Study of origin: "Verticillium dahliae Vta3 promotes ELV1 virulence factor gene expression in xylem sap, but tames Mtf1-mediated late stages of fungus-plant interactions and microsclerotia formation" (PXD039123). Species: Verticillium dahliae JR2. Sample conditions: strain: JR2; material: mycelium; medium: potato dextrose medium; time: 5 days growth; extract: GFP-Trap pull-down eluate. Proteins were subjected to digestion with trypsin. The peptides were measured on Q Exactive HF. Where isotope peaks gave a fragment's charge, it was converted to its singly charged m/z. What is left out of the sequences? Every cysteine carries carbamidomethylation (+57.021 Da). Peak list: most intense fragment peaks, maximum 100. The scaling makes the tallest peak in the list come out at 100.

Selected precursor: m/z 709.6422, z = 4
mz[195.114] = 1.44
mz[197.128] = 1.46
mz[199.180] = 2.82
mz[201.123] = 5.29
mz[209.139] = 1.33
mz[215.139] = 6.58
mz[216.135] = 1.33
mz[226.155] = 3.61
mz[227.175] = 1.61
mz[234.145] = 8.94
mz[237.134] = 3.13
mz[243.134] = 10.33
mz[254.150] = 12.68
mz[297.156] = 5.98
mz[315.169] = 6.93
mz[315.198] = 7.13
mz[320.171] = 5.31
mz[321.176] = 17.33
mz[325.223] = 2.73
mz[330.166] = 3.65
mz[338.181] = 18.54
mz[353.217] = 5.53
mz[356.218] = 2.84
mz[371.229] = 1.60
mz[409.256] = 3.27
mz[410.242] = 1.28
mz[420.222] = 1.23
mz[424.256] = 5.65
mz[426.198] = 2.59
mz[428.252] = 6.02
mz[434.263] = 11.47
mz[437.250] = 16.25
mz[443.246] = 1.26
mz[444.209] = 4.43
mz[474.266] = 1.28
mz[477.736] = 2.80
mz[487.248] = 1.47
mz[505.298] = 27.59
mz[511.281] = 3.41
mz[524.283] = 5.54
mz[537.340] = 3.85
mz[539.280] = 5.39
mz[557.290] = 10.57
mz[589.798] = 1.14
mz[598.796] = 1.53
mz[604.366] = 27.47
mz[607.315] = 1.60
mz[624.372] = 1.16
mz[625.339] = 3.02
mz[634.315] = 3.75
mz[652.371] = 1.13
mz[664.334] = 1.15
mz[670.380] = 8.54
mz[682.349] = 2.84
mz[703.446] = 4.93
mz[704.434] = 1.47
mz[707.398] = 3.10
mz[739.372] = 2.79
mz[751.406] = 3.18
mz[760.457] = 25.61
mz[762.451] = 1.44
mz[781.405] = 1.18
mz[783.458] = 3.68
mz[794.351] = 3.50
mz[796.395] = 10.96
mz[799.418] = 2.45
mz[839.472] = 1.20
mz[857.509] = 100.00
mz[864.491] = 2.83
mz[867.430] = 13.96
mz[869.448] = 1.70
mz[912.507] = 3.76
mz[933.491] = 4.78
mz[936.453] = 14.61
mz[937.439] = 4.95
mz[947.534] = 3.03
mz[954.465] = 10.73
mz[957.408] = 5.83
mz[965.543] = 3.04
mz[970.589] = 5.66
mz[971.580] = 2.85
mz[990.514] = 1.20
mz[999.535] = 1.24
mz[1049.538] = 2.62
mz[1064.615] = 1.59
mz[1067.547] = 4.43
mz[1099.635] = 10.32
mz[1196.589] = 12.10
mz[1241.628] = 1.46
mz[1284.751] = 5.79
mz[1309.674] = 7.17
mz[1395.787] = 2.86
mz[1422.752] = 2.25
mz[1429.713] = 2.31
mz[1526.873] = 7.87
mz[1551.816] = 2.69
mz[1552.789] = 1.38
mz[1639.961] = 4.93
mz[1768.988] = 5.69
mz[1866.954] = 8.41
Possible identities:
  LSHVSTGGGASLELLEGKELPGVVALSSK [firm]
Mods: none; Calculated mass: 2834.5389 Da; Mass error: +0.3 ppm; Intensity explained: 77%; Bond coverage: 23 of 28; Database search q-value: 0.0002; Measured neutral mass: 2834.540 Da; Order not fixed by the main ion series: L1-S2, T6-G7, G17-K18, G22-V23, S28-K29
Annotated peaks: y9+ 857.509 | y5+ 505.298 | y6+ 604.366 | y8+ 760.457 | b3+ 338.181 | y3+ 321.176 | b4+ 437.250 | b11-H2O+ 936.453 | b10+ 867.430 | internal PGV 254.150 | b13+ 1196.589 | y4+ 434.263 | b9+ 796.395 | b11+ 954.465 | internal LE 243.134 | y11+ 1099.635 | y2+ 234.145 | y15+ 1526.873 | b14+ 1309.674 | internal LE-CO 215.139 | internal LEGK 428.252 | y13+ 1284.751 | y17+ 1768.988 | y10+ 970.589 | internal PGVVA 424.256 | b5+ 524.283 | internal PGVV 353.217 | b3-H2O+ 320.171 | b2+ 201.123 | y16+ 1639.961 | b19++ 933.491 | internal EGKE 444.209 | b12+ 1067.547 | internal PGVVAL 537.340 | internal SLE 330.166 | a4+ 409.256 | internal HV 237.134 | y14++ 707.398 | y14-H2O+ 1395.787 | b7+ 682.349 | internal LEL 356.218 | internal LL-CO 199.180 | b11++ 477.736 | b8+ 739.372 | b12-H2O+ 1049.538 | b15+ 1422.752 | internal LL 227.175 | internal KEL 371.229 | b6-H2O+ 607.315 | b13++ 598.796 | internal HV-CO 209.139 | y2-H2O+ 216.135 | internal SLEL 443.246 | b13-H2O++ 589.798